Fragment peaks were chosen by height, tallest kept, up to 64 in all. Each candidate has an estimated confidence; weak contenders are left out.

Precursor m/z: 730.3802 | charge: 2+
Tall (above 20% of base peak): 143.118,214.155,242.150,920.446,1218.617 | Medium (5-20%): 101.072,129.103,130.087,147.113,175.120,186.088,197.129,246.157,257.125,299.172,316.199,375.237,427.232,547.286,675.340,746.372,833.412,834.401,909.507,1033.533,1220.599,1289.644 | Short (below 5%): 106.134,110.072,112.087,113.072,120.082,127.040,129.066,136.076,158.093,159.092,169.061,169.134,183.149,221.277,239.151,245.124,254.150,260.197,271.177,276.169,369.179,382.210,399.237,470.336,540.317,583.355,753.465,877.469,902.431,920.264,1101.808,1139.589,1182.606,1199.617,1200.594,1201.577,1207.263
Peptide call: [+57.0215]-LAGQLSSAQGDLSR, medium, 80%
Ions assigned: 101.072: imm. Q, 112.087: imm. R-17, 129.066: int. AG, 143.118: a(1), 158.093: y(1)-17, 175.120: y(1), 186.088: int. GQ, 214.155: a(2), 242.150: b(2), 245.124: y(2)-17, 257.125: int. AGQ, 271.177: a(3), 299.172: b(3), 375.237: y(3), 399.237: a(4), 427.232: b(4), 540.317: b(5), 547.286: y(5), 675.340: y(6), 833.412: y(8), 902.431: y(9)-18, 920.446: y(9), 1033.533: y(10), 1200.594: y(12)-18, 1201.577: y(12)-17, 1218.617: y(12), 1289.644: y(13)

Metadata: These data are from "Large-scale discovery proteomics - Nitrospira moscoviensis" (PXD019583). The sample material stems from Nitrospira moscoviensis. Sample conditions: strain: M-1; genome: NZ_CP011801.1; material: cells; medium: NOB mineral salts medium with nitrite; setting: membrane bioreactor, steady state; extract: membrane protein fraction (DDM solubilised). The protease used was trypsin. MS instrument: Q Exactive.